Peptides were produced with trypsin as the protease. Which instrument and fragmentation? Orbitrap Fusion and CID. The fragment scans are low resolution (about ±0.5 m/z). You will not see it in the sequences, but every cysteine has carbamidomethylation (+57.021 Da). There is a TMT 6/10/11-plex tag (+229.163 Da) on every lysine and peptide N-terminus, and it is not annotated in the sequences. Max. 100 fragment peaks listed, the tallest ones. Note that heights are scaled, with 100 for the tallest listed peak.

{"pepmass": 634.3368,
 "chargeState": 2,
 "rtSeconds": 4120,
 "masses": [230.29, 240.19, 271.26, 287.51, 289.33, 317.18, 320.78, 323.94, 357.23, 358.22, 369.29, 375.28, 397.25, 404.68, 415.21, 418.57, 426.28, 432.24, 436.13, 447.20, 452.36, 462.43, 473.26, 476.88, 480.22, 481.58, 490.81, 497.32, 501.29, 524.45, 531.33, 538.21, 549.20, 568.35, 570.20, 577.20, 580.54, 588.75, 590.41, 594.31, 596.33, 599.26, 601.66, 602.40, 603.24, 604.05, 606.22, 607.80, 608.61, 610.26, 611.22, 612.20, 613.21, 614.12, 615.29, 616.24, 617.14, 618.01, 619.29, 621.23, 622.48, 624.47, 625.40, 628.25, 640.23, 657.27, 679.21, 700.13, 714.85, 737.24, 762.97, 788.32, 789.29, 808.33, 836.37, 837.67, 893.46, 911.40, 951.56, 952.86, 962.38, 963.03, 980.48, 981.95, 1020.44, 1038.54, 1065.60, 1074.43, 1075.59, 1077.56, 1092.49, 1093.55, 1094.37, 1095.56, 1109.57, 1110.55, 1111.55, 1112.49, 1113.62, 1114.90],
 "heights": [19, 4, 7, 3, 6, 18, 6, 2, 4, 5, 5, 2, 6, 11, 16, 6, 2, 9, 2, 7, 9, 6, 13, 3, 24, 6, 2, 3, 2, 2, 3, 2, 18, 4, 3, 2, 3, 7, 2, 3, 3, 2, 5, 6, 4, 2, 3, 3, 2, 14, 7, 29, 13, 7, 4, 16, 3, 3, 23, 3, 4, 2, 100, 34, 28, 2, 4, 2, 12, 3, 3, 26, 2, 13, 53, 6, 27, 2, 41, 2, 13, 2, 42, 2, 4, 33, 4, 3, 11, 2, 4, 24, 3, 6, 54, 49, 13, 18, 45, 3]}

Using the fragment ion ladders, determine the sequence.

Precursor (2+) at m/z 634.3368: neutral mass 1266.659 Da.

Here is the y series, read from the C-terminus and starting from water plus a proton (19.018):
y? 375.28: +356.26 = residues not identified by this step
y? 432.24: +56.96 = G
y? 531.33: +99.09 = V
y? 628.25: +96.92 = P
y? 788.32: +160.07 = C(+57.02)
y? 951.56: +163.24 = Y
Delta mass, final y ion to intact peptide (MH+): 316.11 = S with the terminal +229.16

Reading from the N-terminal end, the b series starts at a proton (1.007):
b1 317.18: +316.17 = S with the terminal +229.16
b2 480.22: +163.04 = Y
b3 640.23: +160.01 = C(+57.02)
b4 737.24: +97.01 = P
b5 836.37: +99.13 = V
b6 893.46: +57.09 = G
b7 980.48: +87.02 = S
b8 1093.55: +113.07 = L/I
Last b ion to MH+ minus water: 156.11 = R

The peptide SYCPVGSLR is the match, with a theoretical mass of 1266.659 Da. Note that the steps do not separate L from I.

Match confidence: 0.99
Fragment annotation: y3 = 375.28, y4 = 432.24, y5 = 531.33, y6 = 628.25, y7 = 788.32, y8 = 951.56, b1 = 317.18, b2 = 480.22, b3 = 640.23, b4 = 737.24, b5 = 836.37, b6 = 893.46, b7 = 980.48, b8 = 1093.55, y3-H2O = 357.23, y3-NH3 = 358.22, y4-NH3 = 415.21, y6-H2O = 610.26, b7-H2O = 962.38, b8-H2O = 1075.59, a2 = 452.36, a3 = 612.20, p-H2O^2 = 625.40, y6-H2O+i = 611.22, y7+i = 789.29, b8+i = 1094.37